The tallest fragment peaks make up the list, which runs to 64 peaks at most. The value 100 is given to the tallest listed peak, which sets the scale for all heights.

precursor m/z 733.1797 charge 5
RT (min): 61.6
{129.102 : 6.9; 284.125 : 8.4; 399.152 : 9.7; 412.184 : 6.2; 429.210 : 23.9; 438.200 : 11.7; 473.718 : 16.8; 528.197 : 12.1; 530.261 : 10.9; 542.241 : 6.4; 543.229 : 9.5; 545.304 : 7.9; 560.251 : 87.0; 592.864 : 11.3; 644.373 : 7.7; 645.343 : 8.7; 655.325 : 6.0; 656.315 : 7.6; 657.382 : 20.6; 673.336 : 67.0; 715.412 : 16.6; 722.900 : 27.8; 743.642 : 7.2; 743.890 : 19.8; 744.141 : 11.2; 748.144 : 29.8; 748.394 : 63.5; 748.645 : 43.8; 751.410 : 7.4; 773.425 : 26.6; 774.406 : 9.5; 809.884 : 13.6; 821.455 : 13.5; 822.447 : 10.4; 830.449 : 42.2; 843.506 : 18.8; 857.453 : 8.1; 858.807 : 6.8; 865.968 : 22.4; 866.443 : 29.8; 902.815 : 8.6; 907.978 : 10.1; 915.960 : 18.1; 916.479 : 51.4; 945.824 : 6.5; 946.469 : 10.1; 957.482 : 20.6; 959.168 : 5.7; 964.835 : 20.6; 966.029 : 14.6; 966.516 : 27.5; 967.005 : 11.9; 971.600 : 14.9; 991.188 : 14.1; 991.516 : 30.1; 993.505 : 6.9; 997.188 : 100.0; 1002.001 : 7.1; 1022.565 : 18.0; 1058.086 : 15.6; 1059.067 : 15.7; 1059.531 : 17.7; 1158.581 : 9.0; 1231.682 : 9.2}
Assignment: KDGQMLPGEDEPLHALVTANTMENVKKAVEQIR (firm, 99%)
PTMs: none
Mass error: +0.5 ppm
Bond coverage: 23 of 32
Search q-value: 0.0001
Precursor neutral mass: 3660.862 Da
Matched peaks:
- 284.13: b(3)-NH3
- 399.15: int(PGED)
- 412.18: b(4)-NH3
- 429.21: b(4)
- 528.20: int(PGEDE)
- 542.24: b(5)-H2O
- 543.23: b(5)-NH3
- 545.30: y(4)
- 560.25: b(5)
- 592.86: y(10)++
- 644.37: y(5)
- 645.34: a(6)
- 655.33: b(6)-H2O
- 656.32: b(6)-NH3
- 657.38: y(11)++
- 673.34: b(6)
- 715.41: y(6)
- 722.90: y(12)++
- 751.41: y(20)+++
- 773.43: y(13)++
- 809.88: b(15)++
- 821.46: y(22)+++
- 830.45: y(14)++
- 843.51: y(7)
- 857.45: y(15)-NH3++
- 865.97: y(15)++
- 902.82: y(24)+++
- 907.98: y(16)-NH3++
- 915.96: b(17)++
- 916.48: y(16)++
- 945.82: y(25)+++
- 957.48: b(18)-H2O++
- 964.84: y(26)+++
- 966.03: y(17)++
- 971.60: y(8)
- 997.19: y(27)+++
- 1002.00: b(19)++
- 1022.57: y(18)++
- 1058.09: y(19)++
- 1231.68: y(22)++

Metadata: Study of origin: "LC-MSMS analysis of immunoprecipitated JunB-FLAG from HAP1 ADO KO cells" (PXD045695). Organism(s): Homo sapiens. The study asks whether N-terminal cysteine proteins are acetylated by NatA or oxidised by the oxygen-sensing enzyme ADO. Here, FLAG-tagged JunB was immunoprecipitated from ADO knockout HAP1 cells treated with control siRNA or siRNA against NAA10 or NAA20, with two biological replicates each. The JunB N-terminal acetylation status was then determined by LC-MS/MS. Recorded for this sample: strain: HAP1; material: cells; genotype: ADO knockout, transfected with JUNB-FLAG plasmid; health: chronic myelogenous leukemia derived cell line; treatment: non-targeting control siRNA; dose: 25 nM siRNA; medium: IMDM; extract: JUNB-FLAG immunoprecipitation (Flag-Trap), Arg-C digest. Mass spectrometer: Orbitrap Eclipse. Fragmentation method: HCD.